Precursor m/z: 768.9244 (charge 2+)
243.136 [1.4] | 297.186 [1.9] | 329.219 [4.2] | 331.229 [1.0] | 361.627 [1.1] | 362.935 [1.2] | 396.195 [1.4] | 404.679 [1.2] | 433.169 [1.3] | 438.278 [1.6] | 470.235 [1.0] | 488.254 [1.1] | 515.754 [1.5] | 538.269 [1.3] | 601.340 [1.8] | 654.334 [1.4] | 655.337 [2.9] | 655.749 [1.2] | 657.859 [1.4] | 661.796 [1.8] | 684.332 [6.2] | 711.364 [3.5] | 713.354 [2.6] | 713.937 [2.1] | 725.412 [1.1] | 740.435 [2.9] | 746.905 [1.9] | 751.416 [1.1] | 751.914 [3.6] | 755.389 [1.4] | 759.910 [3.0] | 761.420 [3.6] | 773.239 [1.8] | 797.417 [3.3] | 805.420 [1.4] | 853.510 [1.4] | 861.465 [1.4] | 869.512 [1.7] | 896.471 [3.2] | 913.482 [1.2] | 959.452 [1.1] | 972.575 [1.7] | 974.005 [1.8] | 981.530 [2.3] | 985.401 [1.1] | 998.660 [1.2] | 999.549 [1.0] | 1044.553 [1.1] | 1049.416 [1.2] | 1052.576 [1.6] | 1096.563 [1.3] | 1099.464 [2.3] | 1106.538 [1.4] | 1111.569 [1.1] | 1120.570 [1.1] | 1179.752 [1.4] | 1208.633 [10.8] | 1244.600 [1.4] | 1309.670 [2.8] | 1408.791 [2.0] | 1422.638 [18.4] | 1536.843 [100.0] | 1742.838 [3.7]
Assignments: {"684.33": "y5", "797.42": "y6", "896.47": "y7", "1111.57": "y9", "1208.63": "y10", "1309.67": "y11", "655.34": "y11(2+)", "329.22": "b3", "740.44": "b7", "853.51": "b8", "538.27": "y4-NH3", "759.91": "prec-H2O(2+)", "1536.84": "prec"}
Best candidate: KVTPNTVLENFFK, very strong
Mods: none; Precursor mass error: -0.3 ppm; Matched intensity: 59%; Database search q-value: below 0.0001; From protein: Ceramide synthase 3 (CERS3, Q8IU89); Location: 76-88; Organism: Homo sapiens; Observed mass: 1535.834 Da

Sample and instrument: Species: Homo sapiens. The digest was prepared with trypsin. Data acquired on timsTOF Pro 2.